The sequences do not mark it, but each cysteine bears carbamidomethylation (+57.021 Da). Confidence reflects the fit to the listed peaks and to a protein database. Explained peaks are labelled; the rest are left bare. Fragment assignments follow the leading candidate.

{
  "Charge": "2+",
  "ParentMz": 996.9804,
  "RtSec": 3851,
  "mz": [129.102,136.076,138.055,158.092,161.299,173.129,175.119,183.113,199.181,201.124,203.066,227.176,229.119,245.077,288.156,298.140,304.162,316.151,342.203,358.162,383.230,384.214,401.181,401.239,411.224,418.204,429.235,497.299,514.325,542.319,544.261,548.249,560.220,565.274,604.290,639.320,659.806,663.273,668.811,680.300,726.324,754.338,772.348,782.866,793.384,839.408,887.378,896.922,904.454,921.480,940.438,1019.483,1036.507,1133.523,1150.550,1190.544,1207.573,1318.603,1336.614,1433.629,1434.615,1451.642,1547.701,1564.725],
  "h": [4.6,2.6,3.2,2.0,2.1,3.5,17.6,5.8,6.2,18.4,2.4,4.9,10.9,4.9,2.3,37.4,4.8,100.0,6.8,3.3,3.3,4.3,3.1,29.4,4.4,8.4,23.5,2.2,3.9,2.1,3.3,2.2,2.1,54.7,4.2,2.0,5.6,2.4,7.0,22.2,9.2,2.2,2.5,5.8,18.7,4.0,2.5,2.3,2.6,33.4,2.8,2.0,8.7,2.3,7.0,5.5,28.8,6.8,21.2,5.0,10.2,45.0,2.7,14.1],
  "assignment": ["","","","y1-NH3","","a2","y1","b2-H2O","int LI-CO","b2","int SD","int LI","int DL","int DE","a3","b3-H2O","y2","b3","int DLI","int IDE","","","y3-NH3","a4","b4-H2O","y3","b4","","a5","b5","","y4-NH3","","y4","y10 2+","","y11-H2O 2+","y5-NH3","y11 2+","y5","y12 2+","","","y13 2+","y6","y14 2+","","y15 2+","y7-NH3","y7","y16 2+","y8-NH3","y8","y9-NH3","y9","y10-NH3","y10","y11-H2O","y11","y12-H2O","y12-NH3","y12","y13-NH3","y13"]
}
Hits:
  LSDLIDEGNDKLDFNER [0.99]
Modified residues: none | Molecular formula: C84H133N23O33 | Monoisotopic mass: 1991.9436 Da | Error: +1.3 ppm | Share of listed intensity explained: 95% | Bonds covered: 16 of 16 | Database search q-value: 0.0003 | Protein: Oligopeptide/dipeptide ABC transporter, peptide-binding protein (TDE_1273, Q73N82) | Observed mass: 1991.946 Da | Residues the ladder does not order: none

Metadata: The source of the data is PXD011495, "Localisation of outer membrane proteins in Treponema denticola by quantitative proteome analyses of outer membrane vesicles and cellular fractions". Organism(s): Treponema denticola ATCC 35405. Sample conditions: strain: ATCC 35405. Cleaved with trypsin. For these measurements the instrument was Q Exactive and fragmentation was done by HCD.